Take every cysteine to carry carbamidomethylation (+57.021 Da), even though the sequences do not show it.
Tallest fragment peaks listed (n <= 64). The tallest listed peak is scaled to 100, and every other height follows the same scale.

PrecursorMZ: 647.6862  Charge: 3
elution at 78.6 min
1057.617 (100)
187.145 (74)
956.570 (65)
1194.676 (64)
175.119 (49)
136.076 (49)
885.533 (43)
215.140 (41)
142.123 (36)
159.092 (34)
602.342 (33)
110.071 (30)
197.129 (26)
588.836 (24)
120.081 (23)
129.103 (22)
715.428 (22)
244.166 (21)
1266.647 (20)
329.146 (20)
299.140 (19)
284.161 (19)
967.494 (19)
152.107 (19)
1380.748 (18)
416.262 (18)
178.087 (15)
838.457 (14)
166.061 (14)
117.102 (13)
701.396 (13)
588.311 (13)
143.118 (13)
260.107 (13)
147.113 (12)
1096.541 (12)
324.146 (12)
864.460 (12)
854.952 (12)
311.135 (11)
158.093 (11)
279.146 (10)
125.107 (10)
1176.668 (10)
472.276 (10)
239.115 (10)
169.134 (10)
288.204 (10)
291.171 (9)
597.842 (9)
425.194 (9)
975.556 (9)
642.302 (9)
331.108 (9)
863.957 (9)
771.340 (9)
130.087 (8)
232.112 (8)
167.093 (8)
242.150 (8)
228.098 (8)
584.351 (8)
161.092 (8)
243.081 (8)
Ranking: {"LTSGTTWHTAGLLWQLR": "99%"}
Modifications: none | Molecular formula: C89H137N25O24 | Monoisotopic mass: 1940.0268 Da | Share of listed intensity explained: 59% | Backbone bonds with an ion: 11 of 16 | Organism: Homo sapiens | Precursor neutral mass: 1940.037 Da
Marked peaks:
1057.617 (100) y9
187.145 (74) a2
956.570 (65) y8
1194.676 (64) y10
175.119 (49) y1
136.076 (49) n/a
885.533 (43) y7
215.140 (41) b2
142.123 (36) n/a
159.092 (34) imm W
602.342 (33) y4
110.071 (30) imm H
197.129 (26) b2-H2O
588.836 (24) y10-H2O++
120.081 (23) n/a
129.103 (22) n/a
715.428 (22) y5
244.166 (21) n/a
1266.647 (20) n/a
329.146 (20) n/a
299.140 (19) n/a
284.161 (19) b3-H2O
967.494 (19) n/a
152.107 (19) n/a
1380.748 (18) y11
416.262 (18) y3
178.087 (15) n/a
838.457 (14) n/a
166.061 (14) n/a
117.102 (13) n/a
701.396 (13) n/a
588.311 (13) n/a
143.118 (13) n/a
260.107 (13) n/a
147.113 (12) n/a
1096.541 (12) n/a
324.146 (12) internal-WH
864.460 (12) y15++ isotope
854.952 (12) y15-H2O++
311.135 (11) n/a
158.093 (11) y1-NH3
279.146 (10) n/a
125.107 (10) n/a
1176.668 (10) y10-H2O
472.276 (10) n/a
239.115 (10) internal-HT
169.134 (10) n/a
288.204 (10) y2
291.171 (9) n/a
597.842 (9) y10++
425.194 (9) internal-TWH
975.556 (9) n/a
642.302 (9) n/a
331.108 (9) n/a
863.957 (9) y15++
771.340 (9) n/a
130.087 (8) n/a
232.112 (8) n/a
167.093 (8) n/a
242.150 (8) internal-QL
228.098 (8) n/a
584.351 (8) n/a
161.092 (8) n/a
243.081 (8) n/a

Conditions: Organism: Homo sapiens. Recorded for this sample: clinical group: histologically normal; time: adult; material: liver; extract: SDS-PAGE gel protein fractionation; method: gel fractionation, LTQ Orbitrap Elite; fraction: 06. Cleavage enzyme: trypsin. Ions fragmented via HCD.